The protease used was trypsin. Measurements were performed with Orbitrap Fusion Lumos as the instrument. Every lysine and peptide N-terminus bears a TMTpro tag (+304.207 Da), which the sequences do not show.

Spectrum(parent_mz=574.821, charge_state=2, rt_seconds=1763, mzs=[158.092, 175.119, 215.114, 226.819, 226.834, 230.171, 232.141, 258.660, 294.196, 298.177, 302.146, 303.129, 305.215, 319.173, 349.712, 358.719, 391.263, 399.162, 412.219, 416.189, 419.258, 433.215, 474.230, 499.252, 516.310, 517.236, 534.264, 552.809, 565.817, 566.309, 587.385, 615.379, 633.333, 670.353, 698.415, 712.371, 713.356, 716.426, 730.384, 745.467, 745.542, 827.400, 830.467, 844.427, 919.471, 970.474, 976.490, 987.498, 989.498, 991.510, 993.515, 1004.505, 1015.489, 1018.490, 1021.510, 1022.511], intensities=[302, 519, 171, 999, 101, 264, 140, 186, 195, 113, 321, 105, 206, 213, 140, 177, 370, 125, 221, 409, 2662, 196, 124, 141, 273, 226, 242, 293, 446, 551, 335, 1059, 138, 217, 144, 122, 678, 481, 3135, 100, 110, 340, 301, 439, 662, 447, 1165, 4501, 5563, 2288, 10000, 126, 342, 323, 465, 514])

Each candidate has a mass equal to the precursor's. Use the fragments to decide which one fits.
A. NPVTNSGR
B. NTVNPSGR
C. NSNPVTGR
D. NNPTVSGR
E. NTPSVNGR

NPVTNSGR, option A. A count of matched b and y ions gives 12 for A, 6 for B, 4 for C, 6 for D and 4 for E.

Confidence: 99%
Annotation:
- 730.384: y7
- 419.258: b1
- 615.379: b3
- 713.356: y7-NH3
- 566.309: p-NH3^2
- 175.119: y1
- 716.426: b4
- 565.817: p-H2O^2
- 416.189: y4-NH3
- 391.263: a1
- 587.385: a3
- 302.146: y3-NH3
- 158.092: y1-NH3
- 830.467: b5
- 516.310: b2
- 534.264: y5
- 517.236: y5-NH3
- 412.219: int(PVTN)
- 319.173: y3
- 305.215: tag ion
- 433.215: y4
- 215.114: y2-NH3
- 698.415: b4-H2O
- 499.252: int(PVTNS)
- 232.141: y2
- 633.333: y6
- 712.371: y7-H2O
- 298.177: int(PVT)
- 303.129: int(TNS)